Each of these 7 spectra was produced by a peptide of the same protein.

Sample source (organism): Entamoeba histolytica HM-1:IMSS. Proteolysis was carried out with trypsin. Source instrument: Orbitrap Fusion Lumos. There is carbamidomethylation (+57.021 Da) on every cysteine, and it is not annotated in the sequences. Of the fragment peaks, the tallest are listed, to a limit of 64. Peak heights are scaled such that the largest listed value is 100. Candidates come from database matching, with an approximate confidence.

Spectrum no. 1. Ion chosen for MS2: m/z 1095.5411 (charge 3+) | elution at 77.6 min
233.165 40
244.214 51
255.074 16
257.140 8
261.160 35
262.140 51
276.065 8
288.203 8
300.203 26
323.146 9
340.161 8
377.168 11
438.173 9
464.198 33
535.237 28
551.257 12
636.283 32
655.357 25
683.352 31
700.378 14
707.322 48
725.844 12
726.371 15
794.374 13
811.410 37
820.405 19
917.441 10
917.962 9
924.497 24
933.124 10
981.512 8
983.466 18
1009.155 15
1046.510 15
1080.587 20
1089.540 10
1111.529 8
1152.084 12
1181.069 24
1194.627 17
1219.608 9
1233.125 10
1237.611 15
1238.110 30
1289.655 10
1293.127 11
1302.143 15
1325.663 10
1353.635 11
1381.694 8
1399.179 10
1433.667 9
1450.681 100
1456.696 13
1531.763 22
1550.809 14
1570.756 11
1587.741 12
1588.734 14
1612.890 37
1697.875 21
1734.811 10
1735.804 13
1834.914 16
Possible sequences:
1) FLIDGHQLGVNWAVFHPNQQYIATASDDK: secure, 99%
Assigned peaks: 233.165: a_2, 261.160: b_2, 262.140: y_2, 323.146: internal-GHQ, 340.161: internal-PNQ, 377.168: y_3, 438.173: internal-DGHQ, 464.198: y_4, 535.237: y_5, 636.283: y_6, 655.357: a_6, 683.352: b_6, 707.322: y_7, 725.844: y_13^2, 726.371: b_13^2, 794.374: y_14^2, 811.410: b_7, 820.405: y_8, 917.441: y_16^2, 924.497: b_8, 981.512: b_9, 983.466: y_9, 1080.587: b_10, 1089.540: prec-18^3, 1111.529: y_10, 1181.069: y_21^2, 1194.627: b_11, 1233.125: b_21^2, 1237.611: y_22^2, 1238.110: y_22^2 iso1, 1289.655: b_22^2, 1293.127: y_23-17^2, 1353.635: y_12, 1433.667: y_13-17, 1450.681: y_13, 1550.809: b_14, 1587.741: y_14, 1588.734: y_14 iso1, 1697.875: b_15, 1734.811: y_15, 1735.804: y_15 iso1

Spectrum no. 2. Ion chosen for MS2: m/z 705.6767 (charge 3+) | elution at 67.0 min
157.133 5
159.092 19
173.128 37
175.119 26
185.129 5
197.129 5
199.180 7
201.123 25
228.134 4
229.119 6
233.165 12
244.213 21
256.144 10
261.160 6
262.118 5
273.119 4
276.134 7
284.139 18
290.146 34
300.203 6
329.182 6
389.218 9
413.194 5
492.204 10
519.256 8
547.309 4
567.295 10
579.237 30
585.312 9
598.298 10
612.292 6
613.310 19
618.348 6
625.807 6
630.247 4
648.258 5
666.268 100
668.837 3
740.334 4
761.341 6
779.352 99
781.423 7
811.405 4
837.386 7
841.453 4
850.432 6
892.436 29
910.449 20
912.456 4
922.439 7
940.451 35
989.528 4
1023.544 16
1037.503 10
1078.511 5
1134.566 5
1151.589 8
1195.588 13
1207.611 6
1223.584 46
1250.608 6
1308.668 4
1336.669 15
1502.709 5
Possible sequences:
1) TVQFHPTEPWIISSSDDR: secure, 99%
Assigned peaks: 159.092: imm W, 173.128: a_2, 175.119: y_1, 201.123: b_2, 228.134: internal-VQ, 256.144: internal-PW-28, 273.119: y_2-17, 276.134: internal-QF, 284.139: internal-PW, 290.146: y_2, 329.182: b_3, 413.194: internal-QFH, 492.204: y_4, 519.256: b_9^2, 579.237: y_5, 585.312: a_5, 612.292: b_10^2, 613.310: b_5, 648.258: y_6-18, 666.268: y_6, 668.837: b_11^2, 761.341: y_7-18, 779.352: y_7, 811.405: b_7, 892.436: y_8, 912.456: a_8, 922.439: b_8-18, 940.451: b_8, 1037.503: b_9, 1078.511: y_9, 1195.588: a_10, 1223.584: b_10, 1308.668: a_11, 1336.669: b_11, 1502.709: y_13
Another precursor seems to contribute: LFQIEYATEAVK (2+, m/z 706.38): 261.160: b_2, 389.218: b_3, 547.309: y_5, 618.348: y_6, 910.449: y_8, 1151.589: y_10

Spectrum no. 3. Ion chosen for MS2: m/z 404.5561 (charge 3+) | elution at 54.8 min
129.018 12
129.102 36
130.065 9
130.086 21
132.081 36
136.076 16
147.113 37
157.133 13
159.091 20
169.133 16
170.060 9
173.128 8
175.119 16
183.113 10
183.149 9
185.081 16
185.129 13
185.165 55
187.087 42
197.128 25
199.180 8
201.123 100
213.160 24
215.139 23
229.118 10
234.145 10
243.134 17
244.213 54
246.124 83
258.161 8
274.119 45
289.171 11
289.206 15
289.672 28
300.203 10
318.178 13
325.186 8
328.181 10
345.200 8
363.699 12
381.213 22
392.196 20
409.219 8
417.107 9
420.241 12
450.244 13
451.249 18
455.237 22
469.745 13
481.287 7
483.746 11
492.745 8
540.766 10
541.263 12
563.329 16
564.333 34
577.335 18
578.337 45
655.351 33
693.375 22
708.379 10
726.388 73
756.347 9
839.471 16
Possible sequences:
1) SWVLASLHNGK: secure, 99%
Assigned peaks: 129.102: y_1-18, 130.086: y_1-17, 147.113: y_1, 159.091: imm W, 246.124: a_2, 274.119: b_2, 318.178: y_3, 328.181: y_6^2, 363.699: y_7^2, 409.219: internal-ASLH, 420.241: y_8^2, 455.237: y_4, 655.351: y_6, 708.379: y_7-18, 726.388: y_7, 839.471: y_8

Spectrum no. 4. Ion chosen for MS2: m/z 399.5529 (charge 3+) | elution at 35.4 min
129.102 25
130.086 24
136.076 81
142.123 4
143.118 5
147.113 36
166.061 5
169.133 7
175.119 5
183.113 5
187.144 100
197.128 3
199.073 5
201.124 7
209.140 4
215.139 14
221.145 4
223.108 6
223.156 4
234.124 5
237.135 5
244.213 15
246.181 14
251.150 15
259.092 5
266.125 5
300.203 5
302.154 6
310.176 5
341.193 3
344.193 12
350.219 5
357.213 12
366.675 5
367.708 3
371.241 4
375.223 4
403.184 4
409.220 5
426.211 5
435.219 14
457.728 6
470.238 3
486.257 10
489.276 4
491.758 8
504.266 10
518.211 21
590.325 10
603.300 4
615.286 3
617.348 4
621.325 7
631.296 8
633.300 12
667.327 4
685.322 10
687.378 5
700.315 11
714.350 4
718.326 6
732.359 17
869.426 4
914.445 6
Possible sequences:
1) TLLHVYEGHK: secure, 99%
Assigned peaks: 129.102: y_1-18, 130.086: y_1-17, 136.076: imm Y, 147.113: y_1, 187.144: a_2, 197.128: b_2-18, 209.140: internal-HV-28, 215.139: b_2, 223.156: internal-LH-28, 237.135: internal-HV, 251.150: internal-LH, 341.193: y_3, 350.219: internal-LHV, 426.211: y_7-18^2, 435.219: y_7^2, 470.238: y_4, 491.758: y_8^2, 615.286: y_5-18, 633.300: y_5, 714.350: y_6-18, 869.426: y_7

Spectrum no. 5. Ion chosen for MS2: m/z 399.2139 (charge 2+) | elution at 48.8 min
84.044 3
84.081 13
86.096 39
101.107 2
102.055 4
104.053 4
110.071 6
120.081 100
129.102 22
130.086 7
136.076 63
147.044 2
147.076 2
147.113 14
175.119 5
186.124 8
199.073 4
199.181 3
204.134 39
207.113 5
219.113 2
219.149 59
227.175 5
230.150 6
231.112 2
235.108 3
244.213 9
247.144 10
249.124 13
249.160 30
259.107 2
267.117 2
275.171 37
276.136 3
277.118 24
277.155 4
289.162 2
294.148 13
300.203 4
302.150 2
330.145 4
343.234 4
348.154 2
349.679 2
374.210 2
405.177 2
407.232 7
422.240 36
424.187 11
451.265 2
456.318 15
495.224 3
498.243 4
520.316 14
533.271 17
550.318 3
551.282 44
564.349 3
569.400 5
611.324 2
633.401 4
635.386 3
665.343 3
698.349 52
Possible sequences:
1) VFEFAGK: secure, 99%
Assigned peaks: 84.044: imm E-18, 84.081: imm K-17, 101.107: imm K, 102.055: imm E, 120.081: imm F, 129.102: y_1-18, 130.086: y_1-17, 147.113: y_1, 186.124: y_2-18, 204.134: y_2, 219.113: internal-FA, 219.149: a_2, 247.144: b_2, 249.124: internal-FE-28, 259.107: internal-FE-18, 275.171: y_3, 276.136: internal-FAG, 277.118: internal-FE, 330.145: internal-EFA-18, 348.154: internal-EFA, 349.679: y_6^2, 405.177: internal-EFAG, 422.240: y_4, 424.187: internal-FEF, 495.224: internal-FEFA, 533.271: y_5-18, 551.282: y_5, 698.349: y_6

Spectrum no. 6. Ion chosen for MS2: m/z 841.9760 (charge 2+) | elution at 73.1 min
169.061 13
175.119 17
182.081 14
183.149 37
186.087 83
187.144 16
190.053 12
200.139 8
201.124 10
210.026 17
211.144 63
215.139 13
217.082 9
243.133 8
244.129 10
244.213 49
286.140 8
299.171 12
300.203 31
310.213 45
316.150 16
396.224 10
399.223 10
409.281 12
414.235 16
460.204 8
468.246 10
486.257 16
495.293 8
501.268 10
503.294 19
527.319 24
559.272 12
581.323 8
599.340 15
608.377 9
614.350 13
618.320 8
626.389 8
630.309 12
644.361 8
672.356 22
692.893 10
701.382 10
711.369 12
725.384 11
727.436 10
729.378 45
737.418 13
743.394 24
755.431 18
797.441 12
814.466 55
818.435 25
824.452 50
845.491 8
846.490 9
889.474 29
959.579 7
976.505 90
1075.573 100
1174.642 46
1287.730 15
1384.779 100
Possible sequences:
1) ANIPLVVSASLDQTVR: secure, 99%
Assigned peaks: 169.061: b_2-17, 175.119: y_1, 183.149: internal-IP-28, 186.087: b_2, 201.124: internal-SL, 211.144: internal-IP, 299.171: b_3, 310.213: internal-PLV, 316.150: internal-SLD, 396.224: b_4, 409.281: internal-PLVV, 503.294: y_4, 608.377: b_6, 618.320: y_5, 644.361: y_12^2, 692.893: y_13^2, 818.435: y_7, 889.474: y_8, 976.505: y_9, 1075.573: y_10, 1174.642: y_11, 1287.730: y_12, 1384.779: y_13

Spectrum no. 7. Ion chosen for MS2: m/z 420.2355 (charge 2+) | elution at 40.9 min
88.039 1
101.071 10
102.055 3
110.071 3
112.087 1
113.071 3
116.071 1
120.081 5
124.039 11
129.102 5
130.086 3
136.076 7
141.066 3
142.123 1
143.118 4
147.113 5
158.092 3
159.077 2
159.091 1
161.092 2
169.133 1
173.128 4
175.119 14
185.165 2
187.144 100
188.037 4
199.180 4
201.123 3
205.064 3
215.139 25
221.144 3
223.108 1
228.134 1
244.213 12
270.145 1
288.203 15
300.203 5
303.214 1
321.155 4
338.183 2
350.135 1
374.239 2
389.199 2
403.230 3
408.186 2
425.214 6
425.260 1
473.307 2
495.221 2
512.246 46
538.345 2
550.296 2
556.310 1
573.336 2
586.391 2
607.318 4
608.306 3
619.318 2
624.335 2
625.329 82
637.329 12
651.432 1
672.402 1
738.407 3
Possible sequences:
1) TLISSYR: secure, 99%
Assigned peaks: 112.087: imm R-17, 136.076: imm Y, 158.092: y_1-17, 173.128: internal-IS-28, 175.119: y_1, 187.144: a_2, 201.123: internal-IS, 215.139: b_2, 321.155: y_2-17, 338.183: y_2, 408.186: y_3-17, 425.214: y_3, 495.221: y_4-17, 512.246: y_4, 607.318: y_5-18, 608.306: y_5-17, 625.329: y_5, 738.407: y_6

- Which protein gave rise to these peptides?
  Coatomer alpha subunit, putative (EHI_088090, A0A8U0WPY0).

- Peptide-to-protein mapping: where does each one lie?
  SWVLASLHNGK (26-36), TLLHVYEGHK (46-55), TVQFHPTEPWIISSSDDR (102-119), ANIPLVVSASLDQTVR (151-166), FLIDGHQLGVNWAVFHPNQQYIATASDDK (183-211), TLISSYR (266-272), VFEFAGK (327-333).

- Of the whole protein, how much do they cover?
  12% of the protein: 98 of 795 residues.